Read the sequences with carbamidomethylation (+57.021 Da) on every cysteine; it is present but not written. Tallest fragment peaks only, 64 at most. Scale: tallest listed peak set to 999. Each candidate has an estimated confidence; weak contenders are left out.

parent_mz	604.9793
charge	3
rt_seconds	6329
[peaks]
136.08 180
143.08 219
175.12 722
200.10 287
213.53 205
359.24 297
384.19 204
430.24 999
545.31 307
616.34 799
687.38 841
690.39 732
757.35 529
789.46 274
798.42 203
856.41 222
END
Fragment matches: 143.08 int(AA); 175.12 y1; 200.10 int(AQ); 359.24 y3; 384.19 b4; 545.31 y5; 616.34 y6; 687.38 y7; 757.35 b7; 798.42 y8-NH3; 856.41 b8
ID: PTANPFEVAAQAAADIAR
Est. probability: 90%
Modified residues: none; Elemental formula: C79H125N23O26; Monoisotopic mass: 1811.9166 Da; Backbone bonds with an ion: 8 of 17; Neutral mass: 1811.916 Da; Cleavage: one end was not made by the enzyme

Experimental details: The sample was obtained from Microbacterium sp. The sample: strain: HG3. The protease here was trypsin. Spectra from Q Exactive HF.